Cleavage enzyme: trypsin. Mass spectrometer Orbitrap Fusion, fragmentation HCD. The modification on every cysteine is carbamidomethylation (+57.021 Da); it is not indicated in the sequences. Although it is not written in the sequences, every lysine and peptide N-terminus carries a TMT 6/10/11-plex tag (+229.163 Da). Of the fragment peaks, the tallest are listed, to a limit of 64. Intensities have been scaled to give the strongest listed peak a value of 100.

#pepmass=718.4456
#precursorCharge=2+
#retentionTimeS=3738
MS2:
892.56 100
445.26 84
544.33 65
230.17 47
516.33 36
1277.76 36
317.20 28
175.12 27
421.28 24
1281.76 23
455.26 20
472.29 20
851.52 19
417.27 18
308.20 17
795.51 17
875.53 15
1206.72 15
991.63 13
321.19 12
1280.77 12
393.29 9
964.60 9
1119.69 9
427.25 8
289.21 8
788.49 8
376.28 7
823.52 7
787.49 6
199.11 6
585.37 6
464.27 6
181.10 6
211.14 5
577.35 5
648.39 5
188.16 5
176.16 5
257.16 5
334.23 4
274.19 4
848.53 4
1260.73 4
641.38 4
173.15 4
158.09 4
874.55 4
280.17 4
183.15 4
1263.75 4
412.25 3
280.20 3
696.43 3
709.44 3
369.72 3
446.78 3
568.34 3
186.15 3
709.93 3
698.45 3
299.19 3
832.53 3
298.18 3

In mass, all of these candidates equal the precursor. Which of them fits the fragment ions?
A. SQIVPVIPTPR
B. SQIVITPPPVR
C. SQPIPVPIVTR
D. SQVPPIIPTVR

D
b and y ions with a match: 5 for A, 6 for B, 7 for C and 16 for D.

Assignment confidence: 99%
Identified fragments: y1-NH3 (158.09), y1 (175.12), internal PT-H2O (181.10), internal PI-CO (183.15), internal PT (199.11), internal PI (211.14), whole tag (230.17), y2-NH3 (257.16), y2 (274.19), internal PTV-H2O (280.17), a1 (289.21), internal PTV (298.18), internal PPI (308.20), b1 (317.20), a2 (417.27), internal PPII (421.28), b2-H2O (427.25), b2 (445.26), y8 2+ (446.78), y4-NH3 (455.26), y4 (472.29), a3 (516.33), b3 (544.33), y5-NH3 (568.34), y5 (585.37), b4 (641.38), y6 (698.45), parent-H2O 2+ (709.44), parent-NH3 2+ (709.93), y7 (795.51), a6 (823.52), b6 (851.52), y8-H2O (874.55), y8-NH3 (875.53), y8 (892.56), b7 (964.60), y9 (991.63), y10 (1119.69)